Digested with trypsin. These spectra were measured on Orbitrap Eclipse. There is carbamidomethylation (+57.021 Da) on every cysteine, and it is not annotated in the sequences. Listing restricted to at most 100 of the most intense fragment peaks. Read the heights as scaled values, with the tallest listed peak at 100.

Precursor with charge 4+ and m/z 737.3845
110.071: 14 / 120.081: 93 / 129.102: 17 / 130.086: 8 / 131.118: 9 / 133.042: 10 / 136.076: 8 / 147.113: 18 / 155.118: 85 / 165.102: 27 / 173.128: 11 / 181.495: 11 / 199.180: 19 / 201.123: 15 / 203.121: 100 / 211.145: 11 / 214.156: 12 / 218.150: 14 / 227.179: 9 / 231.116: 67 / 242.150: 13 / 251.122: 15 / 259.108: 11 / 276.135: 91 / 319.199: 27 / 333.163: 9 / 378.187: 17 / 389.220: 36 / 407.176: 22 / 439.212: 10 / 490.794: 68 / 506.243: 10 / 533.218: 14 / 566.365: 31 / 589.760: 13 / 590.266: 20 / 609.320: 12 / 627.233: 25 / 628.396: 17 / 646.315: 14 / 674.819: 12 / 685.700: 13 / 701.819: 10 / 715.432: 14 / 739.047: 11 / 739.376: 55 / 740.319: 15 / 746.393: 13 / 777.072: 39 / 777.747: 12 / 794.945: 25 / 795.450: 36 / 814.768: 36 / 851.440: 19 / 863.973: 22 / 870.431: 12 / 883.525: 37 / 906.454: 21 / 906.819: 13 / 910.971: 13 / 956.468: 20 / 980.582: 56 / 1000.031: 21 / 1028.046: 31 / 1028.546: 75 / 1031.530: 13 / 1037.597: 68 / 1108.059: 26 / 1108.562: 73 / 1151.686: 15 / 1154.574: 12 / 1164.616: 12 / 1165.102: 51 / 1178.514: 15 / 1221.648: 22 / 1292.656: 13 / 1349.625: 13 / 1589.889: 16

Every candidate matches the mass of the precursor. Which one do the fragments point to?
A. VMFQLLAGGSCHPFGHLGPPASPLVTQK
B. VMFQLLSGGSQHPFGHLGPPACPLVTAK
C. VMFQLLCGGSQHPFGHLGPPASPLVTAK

Which one? C, VMFQLLCGGSQHPFGHLGPPASPLVTAK. Number of matched b and y ions: 8 for A, 10 for B and 18 for C.

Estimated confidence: 99%
Assigned peaks:
  147.113 y1
  218.150 y2
  319.199 y3
  628.396 y6
  715.432 y7
  883.525 y9
  980.582 y10
  490.794 y10++
  1037.597 y11
  794.945 y16++
  1028.046 y21++
  685.700 y21+++
  1108.059 y22++
  739.047 y22+++
  1164.616 y23++
  231.116 b2
  378.187 b3
  506.243 b4
  129.102 y1-H2O
  130.086 y1-NH3
  201.123 y2-NH3
  203.121 a2
  389.220 internal FQL
  407.176 internal MFQ
  439.212 internal HPFG
  110.071 immonium H
  120.081 immonium F
  133.042 immonium C(cam)
  795.450 y16++ M+1
  1028.546 y21++ M+1